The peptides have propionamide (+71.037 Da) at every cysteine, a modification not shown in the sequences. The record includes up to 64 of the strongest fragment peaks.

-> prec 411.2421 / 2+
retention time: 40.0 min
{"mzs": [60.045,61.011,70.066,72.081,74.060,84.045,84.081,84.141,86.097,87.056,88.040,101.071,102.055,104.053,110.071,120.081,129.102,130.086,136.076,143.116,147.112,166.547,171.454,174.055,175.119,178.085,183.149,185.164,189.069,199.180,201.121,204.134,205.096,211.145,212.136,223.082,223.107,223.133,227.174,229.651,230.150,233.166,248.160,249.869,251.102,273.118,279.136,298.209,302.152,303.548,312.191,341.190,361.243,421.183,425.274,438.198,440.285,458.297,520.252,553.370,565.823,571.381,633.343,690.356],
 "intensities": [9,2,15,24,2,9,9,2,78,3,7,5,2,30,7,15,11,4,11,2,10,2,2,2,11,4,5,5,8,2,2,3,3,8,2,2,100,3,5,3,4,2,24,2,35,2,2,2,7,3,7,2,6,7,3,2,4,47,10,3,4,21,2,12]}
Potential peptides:
#1 SYIPLTK [99%]
Modifications: none | Elemental formula: C39H64N8O11 | Monoisotopic mass: 820.4695 Da | Precursor mass error: +0.2 ppm | Explained intensity: 66% | Cleavages seen: 5 of 6 | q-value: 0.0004 | Species: Bos taurus
Fragment annotation:
  147.112 y1
  248.160 y2
  361.243 y3
  458.297 y4
  229.651 y4++
  571.381 y5
  251.102 b2
  129.102 y1-H2O
  130.086 y1-NH3
  230.150 y2-H2O
  440.285 y4-H2O
  553.370 y5-H2O
  60.045 a1
  223.107 a2
  183.149 int. IP-CO
  211.145 int. IP
  312.191 int. PLT
  425.274 int. IPLT
  70.066 immonium P
  74.060 immonium T
  84.081 immonium K-NH3
  86.097 immonium L/I
  136.076 immonium Y

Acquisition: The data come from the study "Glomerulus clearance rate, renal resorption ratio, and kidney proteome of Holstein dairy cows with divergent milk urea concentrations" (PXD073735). Sample source (organism): Bos taurus. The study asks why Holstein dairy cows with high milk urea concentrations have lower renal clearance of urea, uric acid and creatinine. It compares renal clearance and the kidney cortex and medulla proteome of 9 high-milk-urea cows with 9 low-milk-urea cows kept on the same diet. Recorded for this sample: strain: German Holstein; material: kidney cortex and medulla; medium: total mixed ration, 15% crude protein. The peptides result from digestion with trypsin. These spectra were measured on Q Exactive HF.